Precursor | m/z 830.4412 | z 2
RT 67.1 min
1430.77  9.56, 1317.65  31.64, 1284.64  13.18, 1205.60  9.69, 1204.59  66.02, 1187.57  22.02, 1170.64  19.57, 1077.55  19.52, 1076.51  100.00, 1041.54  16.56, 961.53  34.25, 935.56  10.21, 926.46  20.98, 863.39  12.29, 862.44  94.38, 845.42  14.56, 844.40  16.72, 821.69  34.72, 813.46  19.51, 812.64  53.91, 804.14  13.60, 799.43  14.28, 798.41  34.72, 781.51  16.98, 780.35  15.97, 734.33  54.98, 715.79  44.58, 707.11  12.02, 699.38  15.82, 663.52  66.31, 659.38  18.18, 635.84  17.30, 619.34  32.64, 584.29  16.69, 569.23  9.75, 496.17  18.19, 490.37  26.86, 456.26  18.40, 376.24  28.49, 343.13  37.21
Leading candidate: TQLLQDVQDENK[TMT6plex] (99%)
Modified residues: a TMT 6/10/11-plex tag on K12
Formula: C67[13C]4H119N18[15N]O26
Precursor error: +0.0 ppm
Explained intensity: 78%
Cleavages seen: 10 of 11
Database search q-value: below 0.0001
Taxon: Homo sapiens
Measured neutral mass: 1658.868 Da
Assignments:
y1	376.24
y2	490.37
y3	619.34
y4	734.33
y5	862.44
y6	961.53
y7	1076.51
y8	1204.59
y9	1317.65
y9++	659.38
y10	1430.77
y10++	715.79
b3	343.13
b4	456.26
b5	584.29
b6	699.38
b7	798.41
b8	926.46
b9	1041.54
b10	1170.64
b11	1284.64
y5-H2O	844.40
y8-NH3	1187.57
b7-H2O or y11++	780.35
prec-H2O++	821.69
b7 isotope	799.43
y5 isotope	863.39
y7 isotope	1077.55
y8 isotope	1205.60

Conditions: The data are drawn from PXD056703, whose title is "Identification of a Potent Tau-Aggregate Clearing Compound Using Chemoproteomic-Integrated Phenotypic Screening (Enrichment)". The sample was prepared from Homo sapiens. Live SH-SY5Y cells treated with probe (5 µM) ± competitor (25 µM) 30 min; lysis, CuAAC click to biotin-azide, MeOH/CHCl3 precipitation, reduction/alkylation, streptavidin enrichment, on-bead trypsin digestion, TMT labelling, fractionation; Orbitrap Fusion Lumos. Experimental condition: strain: SH-SY5Y; material: cell lysate; extract: streptavidin enrichment of probe-labelled proteins. Digest: trypsin. Peptides were fragmented with CID and the spectra were recorded on Orbitrap Fusion Lumos. MS2 resolution: low (0.5 m/z tolerance).